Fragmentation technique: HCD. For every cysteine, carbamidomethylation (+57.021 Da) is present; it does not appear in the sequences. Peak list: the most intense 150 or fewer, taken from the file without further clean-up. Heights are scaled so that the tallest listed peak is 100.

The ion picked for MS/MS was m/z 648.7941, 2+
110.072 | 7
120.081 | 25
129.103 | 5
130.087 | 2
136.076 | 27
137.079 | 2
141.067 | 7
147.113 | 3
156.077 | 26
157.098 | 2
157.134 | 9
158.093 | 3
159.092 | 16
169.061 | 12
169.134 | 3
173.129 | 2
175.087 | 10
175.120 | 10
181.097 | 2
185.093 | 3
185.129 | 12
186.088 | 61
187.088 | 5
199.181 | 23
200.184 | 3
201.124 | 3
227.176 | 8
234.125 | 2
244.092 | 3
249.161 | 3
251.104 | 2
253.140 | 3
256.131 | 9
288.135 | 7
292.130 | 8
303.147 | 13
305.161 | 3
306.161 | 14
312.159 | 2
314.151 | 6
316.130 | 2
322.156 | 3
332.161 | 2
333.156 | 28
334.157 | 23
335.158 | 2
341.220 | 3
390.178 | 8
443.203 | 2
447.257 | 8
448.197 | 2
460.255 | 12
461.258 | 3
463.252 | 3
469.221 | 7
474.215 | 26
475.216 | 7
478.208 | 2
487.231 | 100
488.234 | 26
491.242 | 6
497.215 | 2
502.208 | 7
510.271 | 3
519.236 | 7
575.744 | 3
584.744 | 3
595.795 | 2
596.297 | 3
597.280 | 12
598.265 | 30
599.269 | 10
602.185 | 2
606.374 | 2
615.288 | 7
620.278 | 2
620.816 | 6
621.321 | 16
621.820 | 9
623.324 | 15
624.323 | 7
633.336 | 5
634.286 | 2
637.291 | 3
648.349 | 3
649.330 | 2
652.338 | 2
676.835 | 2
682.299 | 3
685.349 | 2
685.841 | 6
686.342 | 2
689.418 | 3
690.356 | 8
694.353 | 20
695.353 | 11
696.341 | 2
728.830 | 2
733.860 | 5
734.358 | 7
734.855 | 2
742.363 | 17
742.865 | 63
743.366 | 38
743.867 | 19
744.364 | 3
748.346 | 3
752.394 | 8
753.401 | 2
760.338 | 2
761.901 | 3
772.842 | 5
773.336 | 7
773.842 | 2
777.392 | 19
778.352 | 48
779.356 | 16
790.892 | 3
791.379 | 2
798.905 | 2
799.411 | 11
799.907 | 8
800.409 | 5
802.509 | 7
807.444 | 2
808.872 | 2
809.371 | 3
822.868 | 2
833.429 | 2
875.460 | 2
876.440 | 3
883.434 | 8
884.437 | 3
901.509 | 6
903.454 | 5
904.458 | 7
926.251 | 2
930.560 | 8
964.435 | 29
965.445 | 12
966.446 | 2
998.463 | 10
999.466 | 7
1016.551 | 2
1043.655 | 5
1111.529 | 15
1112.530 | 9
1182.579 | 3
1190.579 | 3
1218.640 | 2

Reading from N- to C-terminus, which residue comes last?
H, that is, histidine.

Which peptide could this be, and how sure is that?
ANFWYQPSFH (99%)

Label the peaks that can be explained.
immonium H 110.072
immonium F 120.081
immonium Y 136.076
immonium Y isotope 137.079
y1 156.077
int(PS-CO) 157.098
a2 158.093
immonium W 159.092
b2-NH3 169.061
int(PS) 185.093
b2 186.088
int(YQ) 292.130
y2 303.147
a3 305.161
int(FW-CO) 306.161
int(PSF-H2O) 314.151
b3-NH3 316.130
int(PSF) 332.161
b3 333.156
int(FW) 334.157
int(FW) isotope 335.158
y3 390.178
int(NFW) 448.197
y4-H2O 469.221
int(WYQ) 478.208
y4 487.231
y4 isotope 488.234
a4 491.242
b4-NH3 502.208
b4 519.236
y5-H2O 597.280
y5-NH3 598.265
y5-NH3 isotope 599.269
y5 615.288
b5 682.299
y6-H2O 760.338
y6 778.352
y6 isotope 779.356
y7 964.435
y7 isotope 965.445
y7 2nd isotope 966.446

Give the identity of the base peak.
Identity of m/z 487.231: y4 - the last 4 residues (PSFH), charge 1+.

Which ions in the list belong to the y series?
y1, y2, y3, y4, y5, y6 and y7.

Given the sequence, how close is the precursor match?
The calculated m/z equals 648.7935; accordingly, the error equals +1.0 ppm.

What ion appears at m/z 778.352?
The signal at m/z 778.352 is annotated y6: the last 6 residues (YQPSFH), charge 1+.